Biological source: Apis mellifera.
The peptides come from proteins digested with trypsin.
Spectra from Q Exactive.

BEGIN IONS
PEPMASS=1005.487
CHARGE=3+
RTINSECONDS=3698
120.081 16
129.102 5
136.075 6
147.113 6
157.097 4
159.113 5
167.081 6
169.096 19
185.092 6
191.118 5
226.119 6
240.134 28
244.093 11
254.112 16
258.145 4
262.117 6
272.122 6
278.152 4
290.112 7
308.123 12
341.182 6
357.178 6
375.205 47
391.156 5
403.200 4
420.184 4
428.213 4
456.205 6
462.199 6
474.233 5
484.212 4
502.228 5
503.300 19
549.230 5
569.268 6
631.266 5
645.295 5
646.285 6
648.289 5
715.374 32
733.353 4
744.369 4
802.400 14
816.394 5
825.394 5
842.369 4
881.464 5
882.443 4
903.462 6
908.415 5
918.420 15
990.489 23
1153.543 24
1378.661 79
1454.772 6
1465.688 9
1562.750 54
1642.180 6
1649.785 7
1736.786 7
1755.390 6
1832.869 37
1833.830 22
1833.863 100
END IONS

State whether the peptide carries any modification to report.
None.

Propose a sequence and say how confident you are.
VSAFNELGYSLPSSPSPQYSTSPDKPMK (confidence 0.99)

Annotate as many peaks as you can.
immonium F 120.081
y1-H2O 129.102
immonium Y 136.075
y1 147.113
int(PS-CO) 157.097
a2 159.113
int(PS-H2O) 167.081
b2-H2O 169.096
int(PS) 185.092
int(PQ) 226.119
b3-H2O 240.134
int(NE) 244.093
int(PSS-H2O) 254.112
b3 258.145
int(FN) 262.117
int(PSS) 272.122
y2 278.152
int(GYS-H2O) 290.112
int(GYS) 308.123
int(PDK) 341.182
int(NEL) 357.178
y3 375.205
int(SAFN) 420.184
int(SPDK) 428.213
int(PSSPS) 456.205
int(AFNE) 462.199
b5-NH3 502.228
y4 503.300
b6-NH3 631.266
b6 648.289
y6 715.374
y13^2+ 733.353
b7-NH3 744.369
y7 802.400
y15-H2O^2+ 816.394
y15^2+ 825.394
y8 903.462
y17-H2O^2+ 908.415
y9 990.489
y10 1153.543
y12 1378.661
y13 1465.688
y14 1562.750
y15 1649.785
y16 1736.786
y17 1833.863

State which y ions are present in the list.
y1, y2, y3, y4, y6, y7, y8, y9, y10, y12, y13, y14, y15, y16 and y17.

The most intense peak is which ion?
Ion y17 is the peak at m/z 1833.863: the last 17 residues (PSSPSPQYSTSPDKPMK), charge 1+.